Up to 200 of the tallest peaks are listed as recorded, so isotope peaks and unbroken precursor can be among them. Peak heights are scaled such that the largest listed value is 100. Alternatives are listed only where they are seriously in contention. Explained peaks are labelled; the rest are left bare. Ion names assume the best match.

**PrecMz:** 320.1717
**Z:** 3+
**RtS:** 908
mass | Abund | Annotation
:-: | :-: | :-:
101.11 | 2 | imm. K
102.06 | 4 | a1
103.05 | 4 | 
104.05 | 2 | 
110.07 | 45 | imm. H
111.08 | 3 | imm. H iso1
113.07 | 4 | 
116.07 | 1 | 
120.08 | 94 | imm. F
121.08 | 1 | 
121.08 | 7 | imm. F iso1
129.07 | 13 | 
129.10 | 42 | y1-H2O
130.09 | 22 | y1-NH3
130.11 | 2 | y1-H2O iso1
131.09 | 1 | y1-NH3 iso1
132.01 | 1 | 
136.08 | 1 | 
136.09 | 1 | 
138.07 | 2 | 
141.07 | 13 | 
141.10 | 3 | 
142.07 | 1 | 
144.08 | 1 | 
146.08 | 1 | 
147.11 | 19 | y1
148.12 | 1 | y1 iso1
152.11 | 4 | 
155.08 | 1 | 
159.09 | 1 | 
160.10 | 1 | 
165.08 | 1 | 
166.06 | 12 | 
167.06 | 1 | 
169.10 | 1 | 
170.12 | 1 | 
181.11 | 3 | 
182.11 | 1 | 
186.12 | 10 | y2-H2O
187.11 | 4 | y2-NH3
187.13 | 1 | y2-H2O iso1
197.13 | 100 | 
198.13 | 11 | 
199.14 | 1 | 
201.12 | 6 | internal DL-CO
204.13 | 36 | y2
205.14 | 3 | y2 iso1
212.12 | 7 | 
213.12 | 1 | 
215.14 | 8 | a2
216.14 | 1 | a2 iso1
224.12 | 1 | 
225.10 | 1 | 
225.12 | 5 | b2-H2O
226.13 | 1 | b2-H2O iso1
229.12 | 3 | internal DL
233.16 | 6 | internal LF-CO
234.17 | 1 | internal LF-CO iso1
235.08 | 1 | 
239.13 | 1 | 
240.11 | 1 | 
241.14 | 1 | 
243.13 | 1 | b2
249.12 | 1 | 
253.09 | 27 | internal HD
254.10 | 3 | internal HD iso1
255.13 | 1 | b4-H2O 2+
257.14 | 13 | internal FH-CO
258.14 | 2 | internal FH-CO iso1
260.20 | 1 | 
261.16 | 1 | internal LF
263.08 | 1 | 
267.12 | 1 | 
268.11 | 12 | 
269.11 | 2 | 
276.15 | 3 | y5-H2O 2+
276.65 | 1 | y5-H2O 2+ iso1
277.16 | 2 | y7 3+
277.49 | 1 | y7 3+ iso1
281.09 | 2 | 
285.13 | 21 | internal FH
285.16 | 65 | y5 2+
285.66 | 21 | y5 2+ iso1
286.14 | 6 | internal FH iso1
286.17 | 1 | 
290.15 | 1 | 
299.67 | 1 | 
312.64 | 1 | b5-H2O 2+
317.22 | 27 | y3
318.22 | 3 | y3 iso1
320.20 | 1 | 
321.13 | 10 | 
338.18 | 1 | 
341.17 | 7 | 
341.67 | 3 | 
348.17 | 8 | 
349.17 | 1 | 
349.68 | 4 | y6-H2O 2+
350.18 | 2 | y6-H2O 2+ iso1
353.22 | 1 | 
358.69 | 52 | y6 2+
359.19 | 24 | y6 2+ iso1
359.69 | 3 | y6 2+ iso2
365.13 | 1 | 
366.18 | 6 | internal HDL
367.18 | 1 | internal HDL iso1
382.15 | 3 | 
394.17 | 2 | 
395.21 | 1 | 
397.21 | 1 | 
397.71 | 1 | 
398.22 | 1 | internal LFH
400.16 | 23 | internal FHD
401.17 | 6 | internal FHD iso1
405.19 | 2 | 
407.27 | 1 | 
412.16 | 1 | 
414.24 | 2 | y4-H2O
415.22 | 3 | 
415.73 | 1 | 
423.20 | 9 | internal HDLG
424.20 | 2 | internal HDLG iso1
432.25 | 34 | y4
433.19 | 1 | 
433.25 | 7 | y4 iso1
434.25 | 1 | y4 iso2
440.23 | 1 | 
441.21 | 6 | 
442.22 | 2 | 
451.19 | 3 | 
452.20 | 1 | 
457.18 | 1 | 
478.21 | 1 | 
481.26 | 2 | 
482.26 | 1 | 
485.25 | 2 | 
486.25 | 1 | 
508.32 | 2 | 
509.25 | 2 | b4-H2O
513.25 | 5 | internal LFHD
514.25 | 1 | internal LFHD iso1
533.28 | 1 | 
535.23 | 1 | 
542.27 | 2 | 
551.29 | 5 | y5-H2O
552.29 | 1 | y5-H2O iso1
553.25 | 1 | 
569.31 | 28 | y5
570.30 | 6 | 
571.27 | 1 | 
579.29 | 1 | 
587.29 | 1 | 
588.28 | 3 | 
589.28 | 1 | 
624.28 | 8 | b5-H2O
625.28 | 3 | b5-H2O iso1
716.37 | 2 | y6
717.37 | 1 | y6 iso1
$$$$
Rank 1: ELFHDLGK
How sure: near certain
Modifications: none
Formula: C44H67N11O13
Monoisotopic mass: 957.4920 Da
Precursor mass error: +1.3 ppm
Matched intensity: 72%
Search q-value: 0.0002

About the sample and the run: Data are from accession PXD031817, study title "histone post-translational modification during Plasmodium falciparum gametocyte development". Taxon: Plasmodium falciparum 3D7. The study characterizes histone post-translational modifications in Plasmodium falciparum gametocytes across development. Histones were extracted from early (day 4, stage II), middle (day 8, stage III-IV) and late (day 12, stage V) gametocytes and analysed by mass spectrometry. Conditions of this sample: strain: 3D7; material: gametocytes; extract: acid-extracted histones, in-gel digest. The peptides result from digestion with trypsin. Spectra from Q Exactive Plus.